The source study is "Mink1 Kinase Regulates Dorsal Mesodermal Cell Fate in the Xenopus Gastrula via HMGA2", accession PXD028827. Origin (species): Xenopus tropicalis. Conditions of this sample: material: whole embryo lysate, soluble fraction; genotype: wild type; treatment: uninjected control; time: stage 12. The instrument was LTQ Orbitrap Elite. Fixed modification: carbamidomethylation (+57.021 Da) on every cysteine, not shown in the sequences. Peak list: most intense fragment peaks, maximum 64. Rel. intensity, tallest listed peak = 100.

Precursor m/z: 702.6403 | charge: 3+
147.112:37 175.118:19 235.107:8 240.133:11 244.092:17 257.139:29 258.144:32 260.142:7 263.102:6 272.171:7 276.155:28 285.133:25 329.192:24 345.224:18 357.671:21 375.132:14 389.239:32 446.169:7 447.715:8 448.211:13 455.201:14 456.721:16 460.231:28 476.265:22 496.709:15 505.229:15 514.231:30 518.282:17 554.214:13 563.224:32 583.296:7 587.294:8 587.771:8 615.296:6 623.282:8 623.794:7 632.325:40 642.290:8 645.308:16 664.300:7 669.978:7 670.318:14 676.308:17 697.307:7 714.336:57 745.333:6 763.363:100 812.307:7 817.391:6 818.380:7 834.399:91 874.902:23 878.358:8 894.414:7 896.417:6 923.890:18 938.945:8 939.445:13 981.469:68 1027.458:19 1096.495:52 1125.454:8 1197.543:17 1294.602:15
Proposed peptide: MKDRNS(+79.97)PTDFAMNELEK, firm, 99%
Chemical formula: C84H137N24O33PS2
Mass error: +1.5 ppm
Intensity explained: 71%
Bonds covered: 13 of 16
Observed mass: 2104.899 Da
Matched peaks: 147.112 = y1, 235.107 = internal-DF-28, 244.092 = internal-NE, 258.144 = y2-18, 260.142 = b2, 263.102 = internal-DF, 276.155 = y2, 357.671 = b6-98(2+), 375.132 = internal-MNE, 389.239 = y3, 446.169 = internal-AMNE, 456.721 = b8-98(2+), 496.709 = b8-18(2+), 518.282 = y4, 554.214 = b9-18(2+), 563.224 = b9(2+), 587.771 = b10-98(2+), 615.296 = y5-17, 623.282 = b11-98(2+), 623.794 = b11-98(2+) isotope, 632.325 = y5, 645.308 = b5, 669.978 = p-98(3+), 670.318 = p-98(3+) isotope, 714.336 = b6-98, 763.363 = y6, 812.307 = b6, 834.399 = y7, 874.902 = y15-98(2+), 923.890 = y15(2+), 938.945 = y16-98(2+), 939.445 = y16-98(2+) isotope, 981.469 = y8, 1027.458 = b9-98, 1096.495 = y9, 1197.543 = y10, 1294.602 = y11